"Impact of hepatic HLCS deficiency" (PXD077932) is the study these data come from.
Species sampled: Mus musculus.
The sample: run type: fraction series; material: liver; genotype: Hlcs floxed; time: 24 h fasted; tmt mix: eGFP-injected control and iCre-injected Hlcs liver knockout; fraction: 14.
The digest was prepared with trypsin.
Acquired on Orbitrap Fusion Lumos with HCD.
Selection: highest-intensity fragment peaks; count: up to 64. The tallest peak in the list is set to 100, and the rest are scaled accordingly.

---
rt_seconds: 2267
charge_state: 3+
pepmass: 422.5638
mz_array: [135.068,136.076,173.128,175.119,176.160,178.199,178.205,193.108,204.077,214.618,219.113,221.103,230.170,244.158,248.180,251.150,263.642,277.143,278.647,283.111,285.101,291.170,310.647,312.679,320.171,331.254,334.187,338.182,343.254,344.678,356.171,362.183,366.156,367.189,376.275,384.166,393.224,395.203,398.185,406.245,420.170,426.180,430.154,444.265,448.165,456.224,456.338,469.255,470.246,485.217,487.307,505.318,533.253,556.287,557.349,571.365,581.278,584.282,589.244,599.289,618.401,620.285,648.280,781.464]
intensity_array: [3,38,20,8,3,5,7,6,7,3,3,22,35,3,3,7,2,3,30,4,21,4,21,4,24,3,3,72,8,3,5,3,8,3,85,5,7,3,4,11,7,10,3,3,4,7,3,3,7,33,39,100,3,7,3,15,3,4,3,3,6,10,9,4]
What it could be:
#1 SLHM[Oxidation]YLEK[TMT6plex]	confident
PTMs: oxidation on M4 and a TMT 6/10/11-plex tag on K8 | Theoretical neutral mass: 1264.6688 Da | Bond coverage: 5 of 7 | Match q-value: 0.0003 | Protein: Enoyl-CoA delta isomerase 1, mitochondrial (Eci1, P42125) | Neutral mass: 1264.670 Da | Order not shown by the fragments: S1-H3
Ions assigned: {"136.08": "immonium Y", "173.13": "a2", "230.17": "intact tag", "244.16": "y2-H2O++", "251.15": "internal LH", "285.10": "internal HM[Oxidation]", "320.17": "b3-H2O", "338.18": "b3", "376.28": "y1", "398.19": "internal LHM[Oxidation]", "448.17": "internal HM[Oxidation]Y", "485.22": "b4", "487.31": "y2-H2O", "505.32": "y2", "584.28": "b5-CH4SO", "618.40": "y3", "620.29": "a5", "648.28": "b5", "781.46": "y4"}